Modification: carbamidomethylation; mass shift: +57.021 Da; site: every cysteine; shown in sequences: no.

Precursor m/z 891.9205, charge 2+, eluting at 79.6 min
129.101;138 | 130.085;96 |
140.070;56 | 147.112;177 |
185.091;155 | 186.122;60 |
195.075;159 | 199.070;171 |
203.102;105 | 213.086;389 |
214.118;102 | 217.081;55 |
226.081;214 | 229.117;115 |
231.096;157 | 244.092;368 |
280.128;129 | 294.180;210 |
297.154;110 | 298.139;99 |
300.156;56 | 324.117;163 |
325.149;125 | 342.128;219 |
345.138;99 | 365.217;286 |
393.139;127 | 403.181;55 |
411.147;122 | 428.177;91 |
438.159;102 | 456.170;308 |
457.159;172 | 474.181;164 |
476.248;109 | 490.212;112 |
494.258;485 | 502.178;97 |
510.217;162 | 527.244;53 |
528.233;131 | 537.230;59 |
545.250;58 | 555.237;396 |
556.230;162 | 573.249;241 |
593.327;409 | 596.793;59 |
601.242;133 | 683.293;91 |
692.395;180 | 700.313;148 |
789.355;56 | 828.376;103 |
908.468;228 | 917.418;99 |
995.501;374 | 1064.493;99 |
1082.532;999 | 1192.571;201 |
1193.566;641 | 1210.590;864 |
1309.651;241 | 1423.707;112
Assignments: 147.11: y1 +K; 294.18: y2 +F; 365.22: y3 +A; 494.26: y4 +E; 593.33: y5 +V; 692.40: y6 +V; 908.47: y8 +SE; 995.50: y9 +S; 1082.53: y10 +S; 1210.59: y11 +Q; 1309.65: y12 +V; 1423.71: y13 +N; 231.10: b2 +ET; 474.18: b4 +EN; 573.25: b5 +V; 129.10: y1-H2O; 130.09: y1-NH3; 476.25: y4-H2O; 1192.57: y11-H2O; 1193.57: y11-NH3; 596.79: y11-H2O^2+; 213.09: b2-H2O; 342.13: b3-H2O; 456.17: b4-H2O; 457.16: b4-NH3; 555.24: b5-H2O; 683.29: b6-H2O; 203.10: a2; 186.12: internal NV-CO; 199.07: internal SE-H2O; 214.12: internal NV; 217.08: internal SE; 226.08: internal EN-H2O; 229.12: internal EV; 244.09: internal EN; 300.16: internal VEA; 345.14: internal TEN; 403.18: internal SSEV
Candidate sequences: {"ETENVQSSSEVVEAFK": "high, 99%"}
Elemental formula: C75H119N19O31
Calculated mass: 1781.8319 Da
Matched intensity: 76%
Backbone bonds with an ion: 13 of 15
Protein match: SPTA (MEDL_68699, A0A8S3VPR9)
Position in protein: 442-457
Protein's organism: Mytilus edulis
Measured neutral mass: 1781.826 Da
Stretches of unproven order: E1-T2, S9-E10

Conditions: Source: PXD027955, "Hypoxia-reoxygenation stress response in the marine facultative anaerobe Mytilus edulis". Organism(s): Mytilus edulis. Sample details: material: digestive gland mitochondria; extract: phosphoprotein enrichment; treatment: hypoxia-reoxygenation (10 min anoxia, 15 min reoxygenation). The protease used was trypsin. Mass spectrometer used: Q Exactive.